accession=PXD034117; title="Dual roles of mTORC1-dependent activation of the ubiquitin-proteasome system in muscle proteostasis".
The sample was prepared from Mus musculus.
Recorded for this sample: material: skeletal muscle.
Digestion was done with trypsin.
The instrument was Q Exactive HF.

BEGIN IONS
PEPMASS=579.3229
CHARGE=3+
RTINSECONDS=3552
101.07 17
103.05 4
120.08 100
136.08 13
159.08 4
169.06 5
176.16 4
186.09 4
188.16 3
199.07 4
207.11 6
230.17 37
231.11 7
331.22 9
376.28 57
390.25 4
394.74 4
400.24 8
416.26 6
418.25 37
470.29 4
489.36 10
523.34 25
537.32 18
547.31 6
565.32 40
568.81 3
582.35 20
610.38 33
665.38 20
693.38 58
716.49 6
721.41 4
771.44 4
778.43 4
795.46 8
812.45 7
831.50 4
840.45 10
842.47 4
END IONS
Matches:
- (+229.16)-TSFQFTGQSFK(+229.16) [near certain]
Calculated mass: 1734.9347 Da
Precursor mass error: +7.0 ppm
Cleavages seen: 9 of 10
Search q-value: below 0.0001
From protein: Titin (Ttn, A2ASS6)
Protein's organism: Mus musculus
Neutral mass: 1734.947 Da
Fragment annotation: 101.07: immonium Q | 120.08: immonium F | 159.08: int(TG) | 186.09: int(GQ) | 230.17: tag ion | 331.22: b1 | 376.28: y1 | 390.25: a2 | 400.24: b2-H2O | 418.25: b2 | 523.34: y2 | 537.32: a3 | 547.31: b3-H2O | 565.32: b3 | 610.38: y3 | 665.38: a4 | 693.38: b4 | 721.41: y4-NH3 | 778.43: y5-NH3 | 795.46: y5 | 812.45: a5 | 840.45: b5